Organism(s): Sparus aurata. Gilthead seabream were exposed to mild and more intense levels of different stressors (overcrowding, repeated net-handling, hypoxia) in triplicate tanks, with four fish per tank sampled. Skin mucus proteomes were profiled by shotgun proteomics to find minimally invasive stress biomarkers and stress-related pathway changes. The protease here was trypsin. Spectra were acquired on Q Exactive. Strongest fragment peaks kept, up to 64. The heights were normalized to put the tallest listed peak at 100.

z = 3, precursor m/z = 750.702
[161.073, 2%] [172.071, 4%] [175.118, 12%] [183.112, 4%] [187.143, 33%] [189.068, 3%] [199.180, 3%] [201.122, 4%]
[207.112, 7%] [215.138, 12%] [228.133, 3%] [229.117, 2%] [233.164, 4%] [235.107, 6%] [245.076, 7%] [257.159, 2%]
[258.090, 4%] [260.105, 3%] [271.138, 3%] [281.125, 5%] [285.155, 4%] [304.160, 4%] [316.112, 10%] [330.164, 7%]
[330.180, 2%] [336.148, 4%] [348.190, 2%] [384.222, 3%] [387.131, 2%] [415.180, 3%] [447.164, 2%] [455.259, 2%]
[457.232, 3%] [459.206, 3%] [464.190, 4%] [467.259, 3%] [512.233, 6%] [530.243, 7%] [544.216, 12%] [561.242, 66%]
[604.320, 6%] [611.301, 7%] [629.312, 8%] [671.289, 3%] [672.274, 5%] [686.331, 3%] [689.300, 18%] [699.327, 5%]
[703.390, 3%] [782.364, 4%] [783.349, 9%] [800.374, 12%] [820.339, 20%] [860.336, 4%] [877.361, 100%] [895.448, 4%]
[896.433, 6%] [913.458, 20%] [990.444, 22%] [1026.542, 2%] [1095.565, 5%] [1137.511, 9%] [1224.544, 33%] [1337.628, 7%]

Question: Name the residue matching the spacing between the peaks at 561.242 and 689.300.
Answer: Gap 128.058: glutamine (Q), residue mass 128.059.

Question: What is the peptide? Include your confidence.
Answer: TLDEAVGNIISFLGMQPC[+57.0215]ER
Confidence: confident

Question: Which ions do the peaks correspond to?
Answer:
175.118 y1
304.160 y2
464.190 y3
561.242 y4
281.125 y4 2+
689.300 y5
820.339 y6
877.361 y7
990.444 y8
1137.511 y9
1224.544 y10
1337.628 y11
215.138 b2
330.164 b3
459.206 b4
530.243 b5
629.312 b6
686.331 b7
800.374 b8
913.458 b9
1026.542 b10
447.164 y3-NH3
544.216 y4-NH3
671.289 y5-H2O
672.274 y5-NH3
336.148 y5-H2O 2+
860.336 y7-NH3
512.233 b5-H2O
611.301 b6-H2O
782.364 b8-H2O
783.349 b8-NH3
895.448 b9-H2O
1095.565 b11-H2O
187.143 a2
161.073 int GM-CO
172.071 int GN
183.112 int IS-H2O
189.068 int GM
201.122 int IS
207.112 int SF-CO
228.133 int NI
229.117 int LD
235.107 int SF
245.076 int DE
258.090 int PC[+57.0215]
260.105 int MQ
271.138 int VGN
285.155 int GNI
316.112 int DEA
330.180 int ISF-H2O
348.190 int ISF
384.222 int VGNI
387.131 int PC[+57.0215]E
415.180 int DEAV

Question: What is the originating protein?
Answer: Coatomer subunit gamma (COPG2, A0A671Z1E9), residues 795 to 814.